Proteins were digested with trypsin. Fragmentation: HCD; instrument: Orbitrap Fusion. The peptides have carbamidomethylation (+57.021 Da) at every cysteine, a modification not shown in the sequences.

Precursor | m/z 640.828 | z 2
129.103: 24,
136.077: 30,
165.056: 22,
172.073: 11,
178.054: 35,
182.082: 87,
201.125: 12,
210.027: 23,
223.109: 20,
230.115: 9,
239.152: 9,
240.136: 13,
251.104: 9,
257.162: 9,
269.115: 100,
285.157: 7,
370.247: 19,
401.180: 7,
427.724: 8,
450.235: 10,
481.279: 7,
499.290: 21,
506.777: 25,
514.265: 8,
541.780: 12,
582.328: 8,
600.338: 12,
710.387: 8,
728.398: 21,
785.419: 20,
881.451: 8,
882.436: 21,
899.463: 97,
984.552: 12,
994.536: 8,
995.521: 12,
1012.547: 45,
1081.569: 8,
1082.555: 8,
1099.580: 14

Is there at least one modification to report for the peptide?
Modifications to report: none.

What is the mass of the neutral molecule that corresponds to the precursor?
M = (m/z − 1.00728) × 2 = 1279.641 Da.

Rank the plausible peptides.
KQLETQGNLSY (prob. 99%)

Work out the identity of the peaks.
182.082 y1+ +Y; 269.115 y2+ +S; 257.162 b2+ +KQ; 370.247 b3+ +L; 499.290 b4+ +E; 600.338 b5+ +T; 728.398 b6+ +Q; 785.419 b7+ +G; 899.463 b8+ +N; 450.235 b8++; 1012.547 b9+ +L; 506.777 b9++; 1099.580 b10+ +S; 251.104 y2-H2O+; 239.152 b2-H2O+; 240.136 b2-NH3+; 481.279 b4-H2O+; 582.328 b5-H2O+; 710.387 b6-H2O+; 881.451 b8-H2O+; 882.436 b8-NH3+; 994.536 b9-H2O+; 995.521 b9-NH3+; 1081.569 b10-H2O+; 1082.555 b10-NH3+; 541.780 b10-NH3++; 984.552 a9+; 172.073 internal GN; 201.125 internal LS; 230.115 internal TQ; 285.157 internal GNL; 401.180 internal TQGN; 136.077 Y immonium

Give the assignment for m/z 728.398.
m/z 728.398 is assigned as b6+, that is, the first 6 residues (KQLETQ), charge 1+.

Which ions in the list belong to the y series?
y1 and y2.

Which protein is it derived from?
Trigger factor (tig, Q1PW16, Kuenenia stuttgartiensis), residues 399 to 409.

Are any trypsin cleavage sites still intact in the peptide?
Missed sites: 1, after K1.